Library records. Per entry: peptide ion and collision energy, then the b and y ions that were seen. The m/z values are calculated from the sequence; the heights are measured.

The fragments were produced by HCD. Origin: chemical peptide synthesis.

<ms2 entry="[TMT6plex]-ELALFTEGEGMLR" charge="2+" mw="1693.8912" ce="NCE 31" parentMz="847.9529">
<mzs>175.119 359.213 472.297 476.265 543.334 656.418 662.329 803.486 892.419 1033.577 1039.488 1152.572 1219.641 1223.609 1336.693</mzs>
<intensities>75 100 75 75 75 75 75 50 50 50 75 50 50 75 75</intensities>
<assignment>"y(1)" "b(1)" "b(2)" "y(4)" "b(3)" "b(4)" "y(6)" "b(5)" "y(8)" "b(7)" "y(9)" "y(10)" "b(9)" "y(11)" "y(12)"</assignment>
</ms2>

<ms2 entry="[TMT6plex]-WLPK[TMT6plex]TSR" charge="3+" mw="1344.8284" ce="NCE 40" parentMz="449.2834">
<mzs>175.119 262.151 360.732 363.199 409.258 416.250 465.800 492.326 529.334 542.850 720.457 817.509 930.593</mzs>
<intensities>88 11 2 12 55 100 33 43 85 11 3 56 19</intensities>
<assignment>"y(1)" "y(2)" "y(4)++" "y(3)" "y(5)++" "b(1)" "y(6)++" "b(4)++" "b(2)" "b(5)++" "y(4)" "y(5)" "y(6)"</assignment>
</ms2>

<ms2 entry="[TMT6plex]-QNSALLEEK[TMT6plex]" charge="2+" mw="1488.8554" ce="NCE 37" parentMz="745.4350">
<mzs>358.229 376.276 472.272 505.318 559.304 630.341 634.361 743.425 747.445 856.509 860.529 931.566 985.552 1018.598 1114.594 1132.641</mzs>
<intensities>69 100 35 62 48 86 57 92 51 46 38 21 37 23 34 62</intensities>
<assignment>"b(1)" "y(1)" "b(2)" "y(2)" "b(3)" "b(4)" "y(3)" "b(5)" "y(4)" "b(6)" "y(5)" "y(6)" "b(7)" "y(7)" "b(8)" "y(8)"</assignment>
</ms2>

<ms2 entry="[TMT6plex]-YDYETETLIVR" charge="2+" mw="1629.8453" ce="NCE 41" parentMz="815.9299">
<mzs>175.119 274.187 301.205 387.271 393.234 500.355 508.260 601.403 671.324 730.446 800.366 831.493 901.414 960.536 1030.457 1123.599 1131.504 1238.626 1244.588</mzs>
<intensities>100 16 2 9 24 9 86 24 33 6 56 17 26 7 38 36 28 26 6</intensities>
<assignment>"y(1)" "y(2)" "y(5)++" "y(3)" "b(1)" "y(4)" "b(2)" "y(5)" "b(3)" "y(6)" "b(4)" "y(7)" "b(5)" "y(8)" "b(6)" "y(9)" "b(7)" "y(10)" "b(8)"</assignment>
</ms2>

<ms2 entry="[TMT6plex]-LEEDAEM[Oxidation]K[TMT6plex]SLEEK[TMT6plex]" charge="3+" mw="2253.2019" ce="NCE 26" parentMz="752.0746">
<mzs>343.254 376.276 472.297 505.318 596.371 601.339 634.361 669.889 710.873 716.366 754.389 769.929 810.931 827.442 834.477 891.963 916.446 939.974 956.485</mzs>
<intensities>33 38 20 30 15 16 20 28 24 93 21 100 12 18 21 28 27 21 21</intensities>
<assignment>"b(1)" "y(1)" "b(2)" "y(2)" "y(6)++" "b(3)" "y(3)" "y(7)++" "b(8)++" "b(4)" "b(9)++" "y(9)++" "b(10)++" "y(10)++" "y(5)" "y(11)++" "b(6)" "b(12)++" "y(12)++"</assignment>
</ms2>